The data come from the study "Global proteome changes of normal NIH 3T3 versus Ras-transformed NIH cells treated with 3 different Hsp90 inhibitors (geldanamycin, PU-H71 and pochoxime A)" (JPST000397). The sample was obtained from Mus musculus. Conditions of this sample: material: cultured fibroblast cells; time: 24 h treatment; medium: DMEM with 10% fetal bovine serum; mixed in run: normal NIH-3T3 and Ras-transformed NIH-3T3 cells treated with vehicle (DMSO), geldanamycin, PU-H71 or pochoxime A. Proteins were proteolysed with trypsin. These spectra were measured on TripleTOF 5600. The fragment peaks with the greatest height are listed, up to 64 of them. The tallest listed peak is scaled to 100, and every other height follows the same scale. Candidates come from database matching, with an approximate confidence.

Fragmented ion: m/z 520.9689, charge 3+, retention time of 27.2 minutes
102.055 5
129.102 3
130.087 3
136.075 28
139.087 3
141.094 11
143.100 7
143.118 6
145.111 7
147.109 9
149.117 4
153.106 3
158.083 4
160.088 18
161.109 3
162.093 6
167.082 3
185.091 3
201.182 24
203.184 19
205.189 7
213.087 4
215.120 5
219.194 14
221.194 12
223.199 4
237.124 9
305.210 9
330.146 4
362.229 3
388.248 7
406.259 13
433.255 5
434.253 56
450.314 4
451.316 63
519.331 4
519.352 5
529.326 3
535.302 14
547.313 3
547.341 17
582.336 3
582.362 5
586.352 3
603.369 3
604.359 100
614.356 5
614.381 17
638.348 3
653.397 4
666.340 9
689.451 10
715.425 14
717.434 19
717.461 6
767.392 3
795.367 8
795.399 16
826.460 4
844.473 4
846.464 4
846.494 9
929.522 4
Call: [iTRAQ8plex]-ELGIETYK[iTRAQ8plex] (confidence 90%) or [iTRAQ8plex]-ELGLETYK[iTRAQ8plex] (confidence 10%)
Modified residues: an iTRAQ 8-plex tag on the N-terminus and an iTRAQ 8-plex tag on K8
Elemental formula: C57[13C]14H117N15[15N]2O21
Matched intensity: 56%
Bond coverage: 7 of 7
Stretches of unproven order: none
Peak labels (top candidate):
604.359 b3
451.316 y1
434.253 b1
136.075 immonium Y
717.434 b4
547.341 b2
614.381 y2
715.425 y3
406.259 a1
689.451 a4
846.494 b5
305.210 tag ion
519.352 a2
102.055 immonium E
929.522 b6-H2O
844.473 y4
826.460 y4-H2O
529.326 b2-H2O
586.352 b3-H2O